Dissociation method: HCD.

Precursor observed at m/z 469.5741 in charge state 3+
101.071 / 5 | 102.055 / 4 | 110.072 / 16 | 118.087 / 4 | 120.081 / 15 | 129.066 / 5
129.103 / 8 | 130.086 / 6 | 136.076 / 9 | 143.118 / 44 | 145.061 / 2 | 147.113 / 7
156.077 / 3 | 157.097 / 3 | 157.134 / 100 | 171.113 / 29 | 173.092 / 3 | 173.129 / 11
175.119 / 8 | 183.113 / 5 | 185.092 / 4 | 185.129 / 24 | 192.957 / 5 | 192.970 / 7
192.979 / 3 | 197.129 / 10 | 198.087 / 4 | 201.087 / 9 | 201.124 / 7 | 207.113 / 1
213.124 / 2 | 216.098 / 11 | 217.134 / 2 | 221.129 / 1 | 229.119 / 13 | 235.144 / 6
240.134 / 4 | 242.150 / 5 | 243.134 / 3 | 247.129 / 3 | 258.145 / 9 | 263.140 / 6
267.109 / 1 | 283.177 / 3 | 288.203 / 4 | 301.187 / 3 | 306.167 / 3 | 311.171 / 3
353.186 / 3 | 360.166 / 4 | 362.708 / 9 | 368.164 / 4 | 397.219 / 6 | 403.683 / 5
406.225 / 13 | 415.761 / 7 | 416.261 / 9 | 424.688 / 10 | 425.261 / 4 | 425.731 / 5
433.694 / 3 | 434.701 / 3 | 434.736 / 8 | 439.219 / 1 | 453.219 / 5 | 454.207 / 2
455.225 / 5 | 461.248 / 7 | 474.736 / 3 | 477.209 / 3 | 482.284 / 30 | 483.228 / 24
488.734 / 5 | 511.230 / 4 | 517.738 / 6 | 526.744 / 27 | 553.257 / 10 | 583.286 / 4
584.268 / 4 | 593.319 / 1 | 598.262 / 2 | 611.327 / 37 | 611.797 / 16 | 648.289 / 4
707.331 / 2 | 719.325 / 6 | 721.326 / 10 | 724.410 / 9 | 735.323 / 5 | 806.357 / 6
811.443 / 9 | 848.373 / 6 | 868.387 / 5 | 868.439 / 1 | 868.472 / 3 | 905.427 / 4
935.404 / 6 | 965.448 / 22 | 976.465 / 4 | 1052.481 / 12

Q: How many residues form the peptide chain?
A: 13 residues.

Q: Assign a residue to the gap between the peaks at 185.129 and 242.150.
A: Gap 57.021: glycine (G), residue mass 57.021.

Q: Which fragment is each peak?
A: y1 +V 118.087; y2 +E 247.129; y4 +HA 455.225; y5 +E 584.268; y6 +H 721.326; y7^2 +F 434.701; y8 +P 965.448; y8^2 483.228; y9 +S 1052.481; y9^2 526.744; y10^2 +I 583.286; y11^2 +G 611.797; b2 +AL 185.129; b3 +G 242.150; y2-18 229.119; y9-18^2 517.738; a2 157.134; internal GIS-18 240.134; internal GIS 258.145; internal PFHE 511.230; internal PFHEH 648.289; internal PFHEHA 719.325; immonium E 102.055; immonium H 110.072; immonium F 120.081

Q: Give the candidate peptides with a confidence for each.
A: ALGISPFHEHAEV
Probability correct: 99%

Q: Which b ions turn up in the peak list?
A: b2 and b3.

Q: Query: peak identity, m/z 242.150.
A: m/z 242.150, ion b3, the first 3 residues (ALG), charge 1+.